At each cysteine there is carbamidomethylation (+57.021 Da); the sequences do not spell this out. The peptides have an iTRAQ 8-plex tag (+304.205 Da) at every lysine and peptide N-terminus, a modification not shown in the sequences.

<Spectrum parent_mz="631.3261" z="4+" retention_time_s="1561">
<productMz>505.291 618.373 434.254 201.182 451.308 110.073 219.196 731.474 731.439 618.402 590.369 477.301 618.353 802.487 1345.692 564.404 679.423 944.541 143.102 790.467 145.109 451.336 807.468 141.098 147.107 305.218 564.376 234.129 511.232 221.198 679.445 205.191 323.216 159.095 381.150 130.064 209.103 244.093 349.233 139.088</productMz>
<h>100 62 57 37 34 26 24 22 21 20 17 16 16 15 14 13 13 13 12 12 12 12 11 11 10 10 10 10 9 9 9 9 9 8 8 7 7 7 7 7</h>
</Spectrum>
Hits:
1. EALLANNFSQDAHQDIK (confidence 0.99)
Modified residues: only the fixed ones; Elemental formula: C96[13C]14H176N30[15N]2O35; Calculated mass: 2521.3386 Da; Precursor mass error: -25.1 ppm; Explained intensity: 58%; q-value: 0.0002; Measured neutral mass: 2521.275 Da; Order not shown by the fragments: L4-A5, N6-F8, S9-A12
Matched peaks: 505.291: b(2), 618.373: b(3), 434.254: b(1), 451.308: y(1), 110.073: imm. H, 590.369: a(3), 477.301: a(2), 802.487: b(5), 1345.692: y(9), 564.404: y(2), 679.423: y(3), 944.541: y(5), 790.467: y(4)-NH3, 807.468: y(4), 381.150: int(HQD), 209.103: int(AH), 244.093: int(QD)

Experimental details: Source organism: Arachis hypogaea. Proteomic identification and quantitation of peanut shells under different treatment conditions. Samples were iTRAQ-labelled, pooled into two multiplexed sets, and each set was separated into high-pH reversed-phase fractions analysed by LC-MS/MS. Conditions of this sample: run type: fraction series; material: shell; extract: high-pH reversed-phase peptide fraction; itraq channels: mixed treatment conditions. The proteins were cleaved with trypsin. The instrument was TripleTOF 5600.